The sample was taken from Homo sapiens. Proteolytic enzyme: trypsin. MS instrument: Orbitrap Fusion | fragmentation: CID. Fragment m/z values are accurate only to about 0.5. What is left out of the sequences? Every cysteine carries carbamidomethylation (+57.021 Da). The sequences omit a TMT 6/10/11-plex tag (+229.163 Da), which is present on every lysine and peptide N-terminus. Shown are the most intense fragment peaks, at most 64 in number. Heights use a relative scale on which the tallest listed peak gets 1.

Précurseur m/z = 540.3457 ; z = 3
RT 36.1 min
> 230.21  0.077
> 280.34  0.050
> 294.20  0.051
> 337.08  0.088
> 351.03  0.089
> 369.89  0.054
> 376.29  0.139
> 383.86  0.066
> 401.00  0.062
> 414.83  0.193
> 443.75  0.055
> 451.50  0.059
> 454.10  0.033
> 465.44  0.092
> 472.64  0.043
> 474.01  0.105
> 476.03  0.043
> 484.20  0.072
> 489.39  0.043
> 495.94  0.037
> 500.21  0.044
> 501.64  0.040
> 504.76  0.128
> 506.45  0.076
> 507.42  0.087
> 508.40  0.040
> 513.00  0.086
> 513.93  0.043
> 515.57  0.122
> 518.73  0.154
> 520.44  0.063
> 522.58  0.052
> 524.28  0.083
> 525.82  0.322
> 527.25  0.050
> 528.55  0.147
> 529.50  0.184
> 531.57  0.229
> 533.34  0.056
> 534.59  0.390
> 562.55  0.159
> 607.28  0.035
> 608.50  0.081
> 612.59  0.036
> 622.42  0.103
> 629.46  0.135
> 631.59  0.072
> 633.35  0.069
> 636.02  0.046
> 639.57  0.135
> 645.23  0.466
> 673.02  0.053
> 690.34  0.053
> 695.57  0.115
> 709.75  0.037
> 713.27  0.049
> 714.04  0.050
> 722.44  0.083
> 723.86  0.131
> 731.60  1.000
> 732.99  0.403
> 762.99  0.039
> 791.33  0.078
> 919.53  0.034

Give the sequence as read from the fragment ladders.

The precursor ion (m/z 540.3457, charge 3+) has a neutral mass of 1618.015 Da.

y ions, from the C-terminus, starting at water plus a proton (19.018):
y1 376.29: +357.27 = K(+229.16)
y2 562.55: +186.26 = W
y3 690.34: +127.79 = Q
y4 791.33: +100.99 = T
y5 919.53: +128.20 = Q
The whole peptide (MH+) lies 699.49 above the last y ion, matching a gap that may be K(+229.16) + L/I, after taking off the terminal +229.16 (this step gives no order)

Result: <699.49>QTQWK, incomplete where a mass is shown.

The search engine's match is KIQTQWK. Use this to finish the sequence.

699.49 Da is (+229.16)-K(+229.16)I, whose residues add up to 699.505.
Its calculated mass is 1618.017 Da, and the precursor gives 1618.015.

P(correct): 99%
Marked peaks: [(534.59, "parent-H2O+++"), (414.83, "b3++"), (529.50, "b5++"), (562.55, "y2"), (376.29, "y1"), (622.42, "b6++"), (465.44, "b4++"), (351.03, "b2++"), (791.33, "y4"), (690.34, "y3"), (919.53, "y5")]